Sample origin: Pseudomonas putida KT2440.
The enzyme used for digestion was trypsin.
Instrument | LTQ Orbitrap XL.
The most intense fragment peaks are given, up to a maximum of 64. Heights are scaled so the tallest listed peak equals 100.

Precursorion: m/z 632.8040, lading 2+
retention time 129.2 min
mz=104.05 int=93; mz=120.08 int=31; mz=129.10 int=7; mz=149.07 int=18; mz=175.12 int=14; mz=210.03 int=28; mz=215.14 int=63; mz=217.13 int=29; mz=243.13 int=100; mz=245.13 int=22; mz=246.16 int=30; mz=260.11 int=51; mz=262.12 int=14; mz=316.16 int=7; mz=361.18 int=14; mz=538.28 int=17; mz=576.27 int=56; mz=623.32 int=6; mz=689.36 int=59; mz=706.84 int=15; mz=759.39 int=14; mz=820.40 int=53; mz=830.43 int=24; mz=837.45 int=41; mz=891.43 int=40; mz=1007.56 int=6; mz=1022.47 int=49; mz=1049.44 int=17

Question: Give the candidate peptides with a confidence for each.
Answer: LEMAMLSQDAR
Confidence: very high, 99%

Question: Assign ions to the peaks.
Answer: b2 243.13, Imm-M 104.05, a2 215.14, y6 689.36, y5 576.27, y7 820.40, y9 1022.47, y8 891.43, y2 246.16, int(ML) 245.13, y3 361.18, y1 175.12

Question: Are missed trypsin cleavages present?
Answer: No missed sites.

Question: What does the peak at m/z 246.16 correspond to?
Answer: The peak at m/z 246.16 belongs to y2, i.e. the last 2 residues (AR), charge 1+.